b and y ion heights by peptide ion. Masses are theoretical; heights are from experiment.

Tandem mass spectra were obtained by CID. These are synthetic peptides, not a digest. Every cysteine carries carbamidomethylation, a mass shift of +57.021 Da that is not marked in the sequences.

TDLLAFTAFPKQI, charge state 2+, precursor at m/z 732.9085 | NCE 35
217.082 ... 7 b2+
260.160 ... 61 y2+
330.166 ... 86 b3+
352.211 ... 1 y6++
388.255 ... 79 y3+
443.250 ... 76 b4+
485.308 ... 999 y4+
511.787 ... 4 y9++
514.287 ... 132 b5+
568.329 ... 284 y10++
603.332 ... 17 b11++
624.871 ... 57 y11++
632.377 ... 564 y5+
661.356 ... 190 b6+
667.361 ... 246 b12++
682.385 ... 4 y12++
703.414 ... 231 y6+
762.403 ... 99 b7+
804.461 ... 279 y7+
833.440 ... 349 b8+
951.530 ... 321 y8+
980.509 ... 810 b9+
1022.567 ... 266 y9+
1077.562 ... 32 b10+
1135.651 ... 61 y10+
1205.656 ... 167 b11+
1248.735 ... 17 y11+
1333.715 ... 104 b12+

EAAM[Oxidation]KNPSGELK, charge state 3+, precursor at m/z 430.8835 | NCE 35
147.113 ... 1 y1+
195.123 ... 1 y3++
201.087 ... 2 b2+
223.634 ... 1 y4++
260.197 ... 14 y2+
267.150 ... 1 y5++
272.124 ... 1 b3+
274.131 ... 1 b5++
315.676 ... 92 y6++
331.152 ... 1 b6++
372.698 ... 4 y7++
379.679 ... 1 b7++
419.159 ... 999 b4+
423.195 ... 2 b8++
436.745 ... 22 y8++
446.261 ... 32 y4+
510.263 ... 10 y9++
516.227 ... 6 b10++
533.293 ... 9 y5+
545.782 ... 21 y10++
547.254 ... 9 b5+
581.300 ... 3 y11++
630.346 ... 27 y6+
661.297 ... 2 b6+
744.389 ... 1 y7+
872.484 ... 1 y8+
902.404 ... 1 b9+

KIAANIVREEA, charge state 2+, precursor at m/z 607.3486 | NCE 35
219.098 ... 2 y2+
242.186 ... 50 b2+
302.158 ... 4 y5++
306.197 ... 2 b6++
313.223 ... 32 b3+
348.140 ... 11 y3+
358.701 ... 2 y6++
384.261 ... 44 b4+
415.722 ... 16 y7++
433.782 ... 34 b8++
451.241 ... 4 y8++
498.303 ... 110 b5+
504.241 ... 202 y4+
543.301 ... 23 y10++
562.825 ... 504 b10++
603.310 ... 17 y5+
611.388 ... 20 b6+
710.456 ... 72 b7+
716.394 ... 157 y6+
830.437 ... 322 y7+
866.557 ... 51 b8+
901.474 ... 279 y8+
972.511 ... 999 y9+
995.600 ... 22 b9+
1085.595 ... 404 y10+
1124.642 ... 2 b10+

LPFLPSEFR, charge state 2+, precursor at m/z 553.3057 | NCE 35
175.119 ... 5 y1+
211.144 ... 56 b2+
318.161 ... 106 y5++
322.187 ... 139 y2+
358.213 ... 323 b3+
374.703 ... 9 y6++
448.237 ... 23 y7++
451.230 ... 11 y3+
471.297 ... 247 b4+
496.764 ... 888 y8++
538.262 ... 42 y4+
568.349 ... 13 b5+
635.315 ... 999 y5+
655.381 ... 8 b6+
748.399 ... 205 y6+
784.424 ... 98 b7+
895.467 ... 319 y7+
931.492 ... 7 b8+
992.520 ... 28 y8+

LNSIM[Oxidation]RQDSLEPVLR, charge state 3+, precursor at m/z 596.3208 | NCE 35
175.119 ... 14 y1+
194.139 ... 6 y3++
228.134 ... 81 b2+
242.666 ... 91 y4++
288.203 ... 25 y2+
307.187 ... 9 y5++
315.166 ... 32 b3+
366.197 ... 7 b6++
387.271 ... 22 y3+
407.245 ... 9 y7++
428.250 ... 15 b4+
430.226 ... 22 b7++
484.324 ... 675 y4+
487.740 ... 108 b8++
528.788 ... 6 y9++
531.256 ... 75 b9++
575.286 ... 70 b5+
587.798 ... 218 b10++
606.838 ... 70 y10++
613.367 ... 267 y5+
652.319 ... 351 b11++
680.356 ... 259 y11++
700.846 ... 18 b12++
726.451 ... 139 y6+
731.387 ... 21 b6+
736.898 ... 135 y12++
750.380 ... 18 b13++
780.414 ... 999 y13++
806.922 ... 18 b14++
813.483 ... 125 y7+
837.436 ... 169 y14++
859.445 ... 16 b7+
928.510 ... 35 y8+
974.472 ... 23 b8+
1056.568 ... 6 y9+
1061.504 ... 18 b9+
1174.589 ... 19 b10+
1212.670 ... 1 y10+
1303.631 ... 20 b11+
1359.705 ... 1 y11+

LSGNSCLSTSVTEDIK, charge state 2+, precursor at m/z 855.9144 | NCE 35
258.145 ... 6 b3+
260.197 ... 35 y2+
372.188 ... 44 b4+
375.224 ... 32 y3+
459.220 ... 35 b5+
490.251 ... 35 y9++
504.266 ... 43 y4+
546.793 ... 45 y10++
605.314 ... 365 y5+
619.250 ... 56 b6+
626.808 ... 42 y11++
670.324 ... 79 y12++
704.383 ... 89 y6+
727.346 ... 74 y13++
732.334 ... 190 b7+
755.856 ... 103 y14++
791.415 ... 999 y7+
799.372 ... 148 y15++
892.462 ... 306 y8+
920.414 ... 43 b9+
979.494 ... 856 y9+
1007.446 ... 24 b10+
1092.578 ... 348 y10+
1252.609 ... 204 y11+
1336.605 ... 74 b13+
1339.641 ... 134 y12+
1451.632 ... 259 b14+
1453.684 ... 38 y13+
1510.705 ... 60 y14+
1564.716 ... 58 b15+

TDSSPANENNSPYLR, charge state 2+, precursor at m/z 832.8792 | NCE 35
288.203 ... 22 y2+
304.114 ... 7 b3+
391.146 ... 20 b4+
432.222 ... 1 y7++
451.266 ... 17 y3+
488.199 ... 5 b5+
548.319 ... 429 y4+
553.765 ... 9 y9++
559.236 ... 20 b6+
589.283 ... 4 y10++
635.351 ... 205 y5+
637.810 ... 999 y11++
673.279 ... 35 b7+
681.326 ... 105 y12++
724.842 ... 130 y13++
749.394 ... 111 y6+
782.355 ... 8 y14++
802.321 ... 53 b8+
863.437 ... 245 y7+
916.364 ... 21 b9+
992.480 ... 162 y8+
1030.407 ... 53 b10+
1106.522 ... 149 y9+
1117.439 ... 91 b11+
1177.560 ... 40 y10+
1214.492 ... 4 b12+
1274.612 ... 307 y11+
1361.644 ... 19 y12+
1377.555 ... 12 b13+
1448.676 ... 9 y13+
1490.639 ... 36 b14+

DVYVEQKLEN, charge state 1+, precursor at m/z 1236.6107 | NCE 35
375.187 ... 1 y3+
378.166 ... 49 b3+
477.234 ... 80 b4+
503.282 ... 80 y4+
606.277 ... 108 b5+
631.341 ... 83 y5+
734.336 ... 181 b6+
760.384 ... 80 y6+
859.452 ... 50 y7+
862.430 ... 126 b7+
975.515 ... 961 b8+
1022.515 ... 72 y8+
1104.557 ... 999 b9+
1121.584 ... 105 y9+

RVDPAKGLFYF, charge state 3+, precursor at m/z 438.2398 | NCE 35
166.086 ... 108 y1+
186.106 ... 1 b3++
234.632 ... 1 b4++
256.177 ... 3 b2+
270.150 ... 4 b5++
329.150 ... 27 y2+
334.198 ... 3 b6++
362.709 ... 1 b7++
371.204 ... 17 b3+
387.713 ... 2 y6++
419.251 ... 26 b8++
423.231 ... 8 y7++
468.257 ... 6 b4+
471.758 ... 8 y8++
476.218 ... 11 y3+
492.785 ... 81 b9++
529.271 ... 1 y9++
539.294 ... 14 b5+
574.317 ... 999 b10++
578.805 ... 1 y10++
589.302 ... 1 y4+
646.324 ... 2 y5+
667.389 ... 1 b6+
724.410 ... 1 b7+
774.419 ... 5 y6+
837.494 ... 1 b8+
845.456 ... 1 y7+

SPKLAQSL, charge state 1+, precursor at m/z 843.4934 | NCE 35
313.187 ... 121 b3+
347.193 ... 13 y3+
418.230 ... 11 y4+
426.271 ... 282 b4+
497.308 ... 386 b5+
531.314 ... 54 y5+
625.367 ... 690 b6+
659.409 ... 999 y6+
712.399 ... 554 b7+
756.461 ... 46 y7+